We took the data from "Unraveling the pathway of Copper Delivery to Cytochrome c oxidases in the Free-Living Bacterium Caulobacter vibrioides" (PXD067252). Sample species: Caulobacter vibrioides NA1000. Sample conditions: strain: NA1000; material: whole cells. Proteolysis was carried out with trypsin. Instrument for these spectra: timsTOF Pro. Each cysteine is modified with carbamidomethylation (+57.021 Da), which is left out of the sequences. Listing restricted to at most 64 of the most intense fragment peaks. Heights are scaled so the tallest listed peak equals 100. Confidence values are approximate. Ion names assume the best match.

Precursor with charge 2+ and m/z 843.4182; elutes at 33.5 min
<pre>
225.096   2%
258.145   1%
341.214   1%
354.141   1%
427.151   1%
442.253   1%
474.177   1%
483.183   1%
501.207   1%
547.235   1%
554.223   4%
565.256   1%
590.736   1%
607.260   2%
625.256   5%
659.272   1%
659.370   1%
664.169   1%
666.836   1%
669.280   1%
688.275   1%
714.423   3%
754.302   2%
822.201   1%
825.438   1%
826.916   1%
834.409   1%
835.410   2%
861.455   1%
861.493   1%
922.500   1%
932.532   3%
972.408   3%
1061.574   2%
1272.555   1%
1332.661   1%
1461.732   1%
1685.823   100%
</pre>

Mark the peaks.
m/z 1685.823: precursor
m/z 625.256: b(6)
m/z 554.223: b(5)
m/z 932.532: y(8)
m/z 972.408: b(9)
m/z 714.423: y(6)
m/z 754.302: b(7)
m/z 225.096: b(2)
m/z 1061.574: y(9)
m/z 834.409: precursor-H2O++
m/z 483.183: b(4)
m/z 861.493: y(7)
m/z 354.141: b(3)
m/z 1461.732: y(13)

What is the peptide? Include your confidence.
- HSEEAAEAFQQAVLR 0.99

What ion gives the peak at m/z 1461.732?
Peak m/z 1461.732 -> y(13): the last 13 residues (EEAAEAFQQAVLR), charge 1+.

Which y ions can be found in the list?
y6, y7, y8, y9 and y13.

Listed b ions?
b2, b3, b4, b5, b6, b7 and b9.